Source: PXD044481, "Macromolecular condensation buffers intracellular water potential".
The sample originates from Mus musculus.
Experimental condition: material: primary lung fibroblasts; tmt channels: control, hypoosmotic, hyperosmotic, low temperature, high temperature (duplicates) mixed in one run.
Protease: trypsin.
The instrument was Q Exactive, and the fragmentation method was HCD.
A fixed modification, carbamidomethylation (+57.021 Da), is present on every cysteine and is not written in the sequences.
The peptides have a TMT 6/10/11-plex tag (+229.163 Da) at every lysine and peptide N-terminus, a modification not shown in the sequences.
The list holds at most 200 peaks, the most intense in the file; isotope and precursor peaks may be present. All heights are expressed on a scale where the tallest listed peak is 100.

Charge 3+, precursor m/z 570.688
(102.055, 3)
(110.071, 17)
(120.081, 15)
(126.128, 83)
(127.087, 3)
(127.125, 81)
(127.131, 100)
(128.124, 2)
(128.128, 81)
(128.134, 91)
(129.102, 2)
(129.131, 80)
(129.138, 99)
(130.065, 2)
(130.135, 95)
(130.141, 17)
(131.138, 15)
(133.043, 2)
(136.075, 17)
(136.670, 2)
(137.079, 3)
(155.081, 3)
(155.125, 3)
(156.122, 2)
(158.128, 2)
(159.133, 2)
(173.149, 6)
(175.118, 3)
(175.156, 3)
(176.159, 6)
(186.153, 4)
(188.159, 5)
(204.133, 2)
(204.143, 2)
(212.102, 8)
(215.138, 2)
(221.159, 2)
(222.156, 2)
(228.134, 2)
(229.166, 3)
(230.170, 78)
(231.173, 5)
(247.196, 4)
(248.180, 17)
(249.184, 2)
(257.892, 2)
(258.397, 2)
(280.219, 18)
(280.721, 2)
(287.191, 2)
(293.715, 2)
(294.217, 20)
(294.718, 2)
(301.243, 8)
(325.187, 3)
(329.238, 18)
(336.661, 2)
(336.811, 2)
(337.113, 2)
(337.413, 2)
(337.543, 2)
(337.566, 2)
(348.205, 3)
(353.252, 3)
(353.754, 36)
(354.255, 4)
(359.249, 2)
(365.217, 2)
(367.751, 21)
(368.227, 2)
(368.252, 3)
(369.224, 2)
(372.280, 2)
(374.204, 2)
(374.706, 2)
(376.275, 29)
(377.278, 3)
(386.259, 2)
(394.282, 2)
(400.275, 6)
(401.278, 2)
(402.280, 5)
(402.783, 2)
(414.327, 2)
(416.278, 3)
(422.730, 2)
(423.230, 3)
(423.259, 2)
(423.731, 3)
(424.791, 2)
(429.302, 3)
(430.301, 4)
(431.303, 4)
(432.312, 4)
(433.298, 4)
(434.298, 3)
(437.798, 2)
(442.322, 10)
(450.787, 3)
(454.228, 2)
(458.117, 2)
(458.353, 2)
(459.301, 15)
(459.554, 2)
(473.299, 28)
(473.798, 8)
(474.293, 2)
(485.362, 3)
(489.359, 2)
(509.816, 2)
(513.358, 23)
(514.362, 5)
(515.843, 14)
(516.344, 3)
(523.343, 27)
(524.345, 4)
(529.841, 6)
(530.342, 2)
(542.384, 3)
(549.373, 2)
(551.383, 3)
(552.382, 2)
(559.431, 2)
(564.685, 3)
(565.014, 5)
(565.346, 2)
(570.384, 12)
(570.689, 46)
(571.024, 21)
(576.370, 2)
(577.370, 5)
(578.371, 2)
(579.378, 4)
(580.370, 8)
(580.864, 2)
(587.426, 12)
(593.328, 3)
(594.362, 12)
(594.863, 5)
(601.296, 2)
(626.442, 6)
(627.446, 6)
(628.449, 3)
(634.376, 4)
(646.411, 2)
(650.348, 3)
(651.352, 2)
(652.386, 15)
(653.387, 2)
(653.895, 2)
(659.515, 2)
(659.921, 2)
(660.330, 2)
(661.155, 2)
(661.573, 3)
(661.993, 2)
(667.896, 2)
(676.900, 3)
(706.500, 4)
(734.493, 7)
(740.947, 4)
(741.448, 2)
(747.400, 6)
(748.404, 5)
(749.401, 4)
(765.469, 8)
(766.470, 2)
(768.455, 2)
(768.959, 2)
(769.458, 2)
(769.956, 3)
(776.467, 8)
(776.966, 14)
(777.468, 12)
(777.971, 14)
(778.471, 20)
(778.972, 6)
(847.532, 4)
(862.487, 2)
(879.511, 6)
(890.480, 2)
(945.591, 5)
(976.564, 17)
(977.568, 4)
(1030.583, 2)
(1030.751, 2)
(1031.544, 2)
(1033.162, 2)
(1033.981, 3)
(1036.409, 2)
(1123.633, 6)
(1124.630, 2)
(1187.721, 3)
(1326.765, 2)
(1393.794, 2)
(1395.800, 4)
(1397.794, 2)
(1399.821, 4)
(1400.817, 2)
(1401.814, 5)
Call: KFPNLEFK
Confidence: 99%
PTMs: only the fixed ones | Chemical formula: C74[13C]12H135N14[15N]3O18 | Share of listed intensity explained: 66% | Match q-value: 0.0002 | Protein: Porphobilinogen deaminase (Hmbs, Q99L41) | Protein positions: 157-164 | Taxon: Mus musculus
Annotation:
immonium E	102.06
immonium F	120.08
reporter ion	126.13
reporter ion	127.13
reporter ion	127.13
reporter ion	128.12
reporter ion	128.13
reporter ion	128.13
reporter ion	129.13
reporter ion	129.14
reporter ion	130.14
reporter ion	130.14
reporter ion	131.14
cleaved tag	230.17
cleaved tag iso1	231.17
b1++	294.22
b1++ iso1	294.72
int PNL	325.19
y1-NH3+	359.25
b2++	367.75
b2++ iso1	368.25
y1+	376.28
y1+ iso1	377.28
b3++	416.28
int PNLE	454.23
b4++	473.30
b4++ iso1	473.80
y2+	523.34
y2+ iso1	524.35
b5++	529.84
b5++ iso1	530.34
a1+	559.43
p-H2O+++	564.69
p-NH3+++	565.01
p-NH3+++ iso1	565.35
p+++	570.69
p+++ iso1	571.02
b1+	587.43
b6++	594.36
b6++ iso1	594.86
int PNLEF	601.30
y3-H2O+	634.38
y3+	652.39
y3+ iso1	653.39
b7++	667.90
a2+	706.50
b2+	734.49
y4+	765.47
y4+ iso1	766.47
y5-NH3+	862.49
y5+	879.51
b4+	945.59
y6+	976.56
y6+ iso1	977.57
y7+	1123.63
y7+ iso1	1124.63
b6+	1187.72